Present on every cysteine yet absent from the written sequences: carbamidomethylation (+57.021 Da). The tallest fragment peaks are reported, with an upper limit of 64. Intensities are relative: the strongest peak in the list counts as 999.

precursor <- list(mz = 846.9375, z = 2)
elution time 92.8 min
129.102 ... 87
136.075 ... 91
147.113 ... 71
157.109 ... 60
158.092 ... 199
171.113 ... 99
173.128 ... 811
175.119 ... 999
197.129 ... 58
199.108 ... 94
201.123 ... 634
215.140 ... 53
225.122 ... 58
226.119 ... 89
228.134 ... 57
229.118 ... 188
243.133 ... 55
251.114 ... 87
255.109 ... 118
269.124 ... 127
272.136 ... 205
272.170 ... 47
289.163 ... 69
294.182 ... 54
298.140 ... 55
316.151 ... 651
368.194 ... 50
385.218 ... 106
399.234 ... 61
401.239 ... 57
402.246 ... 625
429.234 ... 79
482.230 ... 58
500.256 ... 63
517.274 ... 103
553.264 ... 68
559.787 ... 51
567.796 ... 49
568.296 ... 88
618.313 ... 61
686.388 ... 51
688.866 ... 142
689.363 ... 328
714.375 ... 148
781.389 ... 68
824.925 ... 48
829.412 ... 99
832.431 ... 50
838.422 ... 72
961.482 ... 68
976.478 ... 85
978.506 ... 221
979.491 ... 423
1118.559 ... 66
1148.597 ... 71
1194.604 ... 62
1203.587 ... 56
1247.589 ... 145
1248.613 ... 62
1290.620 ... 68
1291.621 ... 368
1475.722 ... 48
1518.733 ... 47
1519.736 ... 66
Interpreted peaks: immonium Y at 136.075 | y1-H2O at 157.109 | y1-NH3 at 158.092 | int PT-CO at 171.113 | a2 at 173.128 | y1 at 175.119 | int PT at 199.108 | b2 at 201.123 | int IE-CO at 215.140 | int IE-H2O at 225.122 | int LN at 228.134 | int LD at 229.118 | int IE at 243.133 | y2-NH3 at 272.136 | y2 at 289.163 | b3-H2O at 298.140 | b3 at 316.151 | y3-NH3 at 385.218 | int IER at 399.234 | a4 at 401.239 | y3 at 402.246 | b4 at 429.234 | y4-NH3 at 500.256 | y4 at 517.274 | y9-NH3++ at 559.787 | y9++ at 568.296 | y5 at 618.313 | a6 at 686.388 | y11++ at 689.363 | b6 at 714.375 | y6 at 781.389 | precursor-NH3++ at 838.422 | y8-H2O at 961.482 | y8 at 979.491 | y9-NH3 at 1118.559 | y10-NH3 at 1247.589 | b11 at 1291.621 | y12-NH3 at 1475.722 | b13 at 1518.733 | b13 isotope at 1519.736
Peptide matches:
- SLDIERPTYTN[Deamidated]LNR, probability 99%
Error: +7.4 ppm | Share of listed intensity explained: 80% | Bond coverage: 11 of 13 | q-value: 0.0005 | Neutral mass: 1691.860 Da | Order not fixed by the main ion series: S1-L2, P7-T8

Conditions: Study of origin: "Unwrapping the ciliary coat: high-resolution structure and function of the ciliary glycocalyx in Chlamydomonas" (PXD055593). The sample material stems from Chlamydomonas reinhardtii. Sample details: strain: M32; genotype: wild type; material: isolated cilia. The proteins underwent trypsin digestion. Instrument: Q Exactive HF, HCD.